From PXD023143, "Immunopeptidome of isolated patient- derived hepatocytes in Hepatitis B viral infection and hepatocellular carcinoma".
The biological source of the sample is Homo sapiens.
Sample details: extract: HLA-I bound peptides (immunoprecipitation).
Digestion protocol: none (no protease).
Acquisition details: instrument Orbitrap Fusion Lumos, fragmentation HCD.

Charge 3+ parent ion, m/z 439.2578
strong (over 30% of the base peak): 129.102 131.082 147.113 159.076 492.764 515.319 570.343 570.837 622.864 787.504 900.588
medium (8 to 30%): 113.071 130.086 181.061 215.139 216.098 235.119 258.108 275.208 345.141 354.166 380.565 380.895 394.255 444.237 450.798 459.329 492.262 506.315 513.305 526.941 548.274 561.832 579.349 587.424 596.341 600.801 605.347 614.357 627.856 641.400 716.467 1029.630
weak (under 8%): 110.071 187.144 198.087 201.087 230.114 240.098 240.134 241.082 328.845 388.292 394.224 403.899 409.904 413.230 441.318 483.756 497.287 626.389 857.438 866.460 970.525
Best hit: ASQEIAEKALKK (99%)
Modifications: none | Monoisotopic mass: 1314.7507 Da | Mass error: +0.6 ppm | Share of listed intensity explained: 67% | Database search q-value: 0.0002 | Neutral mass: 1314.752 Da | Order not fixed by the main ion series: none
Fragment assignments: 129.102 = y(1)-H2O; 130.086 = y(1)-NH3; 131.082 = a(2); 147.113 = y(1); 159.076 = b(2); 198.087 = int SQ-H2O; 201.087 = int AE; 216.098 = int SQ; 230.114 = int QE-CO; 240.098 = int QE-H2O; 258.108 = int QE; 275.208 = y(2); 345.141 = int SQE; 388.292 = y(3); 394.255 = y(7)(2+); 441.318 = y(4)-H2O; 450.798 = y(8)(2+); 459.329 = y(4); 506.315 = y(9)-H2O(2+); 515.319 = y(9)(2+); 570.343 = y(10)-H2O(2+); 570.837 = y(10)-NH3(2+); 579.349 = y(10)(2+); 587.424 = y(5); 614.357 = y(11)-NH3(2+); 622.864 = y(11)(2+); 716.467 = y(6); 787.504 = y(7); 857.438 = b(8); 900.588 = y(8); 1029.630 = y(9)